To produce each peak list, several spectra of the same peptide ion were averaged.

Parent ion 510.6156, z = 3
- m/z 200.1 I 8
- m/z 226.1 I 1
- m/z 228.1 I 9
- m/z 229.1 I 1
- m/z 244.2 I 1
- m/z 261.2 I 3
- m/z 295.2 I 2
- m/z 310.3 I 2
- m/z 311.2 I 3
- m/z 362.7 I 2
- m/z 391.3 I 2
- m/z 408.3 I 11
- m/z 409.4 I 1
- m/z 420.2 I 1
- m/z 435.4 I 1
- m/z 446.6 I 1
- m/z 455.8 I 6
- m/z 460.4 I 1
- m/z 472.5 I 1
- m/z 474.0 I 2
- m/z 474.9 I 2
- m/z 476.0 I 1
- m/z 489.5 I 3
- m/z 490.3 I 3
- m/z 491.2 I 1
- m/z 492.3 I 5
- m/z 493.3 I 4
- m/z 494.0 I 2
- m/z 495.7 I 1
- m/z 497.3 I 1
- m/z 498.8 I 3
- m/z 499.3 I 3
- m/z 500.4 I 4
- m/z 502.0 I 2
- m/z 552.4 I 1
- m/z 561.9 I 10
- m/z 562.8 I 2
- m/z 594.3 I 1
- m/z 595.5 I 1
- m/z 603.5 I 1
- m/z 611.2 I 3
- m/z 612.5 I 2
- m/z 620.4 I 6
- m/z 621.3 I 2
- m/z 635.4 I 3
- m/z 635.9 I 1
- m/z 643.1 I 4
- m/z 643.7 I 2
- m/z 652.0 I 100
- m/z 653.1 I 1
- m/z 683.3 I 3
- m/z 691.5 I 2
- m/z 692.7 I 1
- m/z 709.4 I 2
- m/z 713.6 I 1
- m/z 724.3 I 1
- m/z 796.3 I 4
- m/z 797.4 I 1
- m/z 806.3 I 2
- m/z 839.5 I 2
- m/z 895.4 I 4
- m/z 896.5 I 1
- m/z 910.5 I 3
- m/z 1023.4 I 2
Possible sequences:
* NLPGSAALDAIVFNK	almost certain
Matched intensity: 64%
Explained peaks:
mz,ion
261.2,y2
408.3,y3
620.4,y5
691.5,y6
806.3,y7
652.0,y13(2+)
228.1,b2
611.2,b7
362.7,b8(2+)
910.5,b10
455.8,b10(2+)
561.9,b12(2+)
635.4,b13(2+)
200.1,a2
409.4,y3+i
621.3,y5+i

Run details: The sample originates from Schizosaccharomyces pombe. Fragmentation by CID. Fragment m/z values are accurate only to about 0.5.